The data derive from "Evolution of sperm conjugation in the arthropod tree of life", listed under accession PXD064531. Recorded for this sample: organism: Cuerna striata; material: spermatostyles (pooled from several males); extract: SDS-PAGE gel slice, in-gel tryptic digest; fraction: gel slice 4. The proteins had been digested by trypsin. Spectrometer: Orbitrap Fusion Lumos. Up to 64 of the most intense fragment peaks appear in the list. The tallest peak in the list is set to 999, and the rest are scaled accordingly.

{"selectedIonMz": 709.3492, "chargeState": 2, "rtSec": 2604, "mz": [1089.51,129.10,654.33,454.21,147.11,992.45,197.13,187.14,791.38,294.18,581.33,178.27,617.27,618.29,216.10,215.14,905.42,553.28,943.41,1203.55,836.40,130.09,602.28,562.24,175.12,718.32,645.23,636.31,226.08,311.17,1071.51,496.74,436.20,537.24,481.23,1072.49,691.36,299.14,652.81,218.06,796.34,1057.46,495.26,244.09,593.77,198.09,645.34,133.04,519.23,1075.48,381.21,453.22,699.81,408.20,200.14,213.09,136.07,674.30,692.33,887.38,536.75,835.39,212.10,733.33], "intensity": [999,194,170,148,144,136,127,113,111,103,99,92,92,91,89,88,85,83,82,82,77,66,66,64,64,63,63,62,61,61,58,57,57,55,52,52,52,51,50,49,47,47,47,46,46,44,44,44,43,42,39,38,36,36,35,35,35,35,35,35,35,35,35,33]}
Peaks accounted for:
m/z 147.11: y1+
m/z 294.18: y2+
m/z 454.21: y3+
m/z 553.28: y4+
m/z 654.33: y5+
m/z 791.38: y6+
m/z 905.42: y7+
m/z 453.22: y7++
m/z 992.45: y8+
m/z 496.74: y8++
m/z 1089.51: y9+
m/z 1203.55: y10+
m/z 602.28: y10++
m/z 652.81: y11++
m/z 215.14: b2+
m/z 636.31: b11++
m/z 129.10: y1-H2O+
m/z 130.09: y1-NH3+
m/z 436.20: y3-H2O+
m/z 1071.51: y9-H2O+
m/z 1072.49: y9-NH3+
m/z 536.75: y9-NH3++
m/z 593.77: y10-NH3++
m/z 197.13: b2-H2O+
m/z 311.17: b3-H2O+
m/z 495.26: b5-H2O+
m/z 187.14: a2+
m/z 198.09: internal TN-H2O
m/z 212.10: internal NP
m/z 216.10: internal TN
m/z 537.24: internal PSNHT
m/z 133.04: Imm-C(cam)
Sequence: LTNPSNHTVC(cam)FK
Confidence: 0.99
Modified residues: carbamidomethylation on C10
Molecular formula: C61H96N18O19S
Theoretical neutral mass: 1416.6820 Da
Error: +1.3 ppm
Matched intensity: 67%
Protein match: MSP domain-containing protein (g.11921, A0A1B6H175)
Protein positions: 32-43
Measured neutral mass: 1416.684 Da
Order not shown by the fragments: none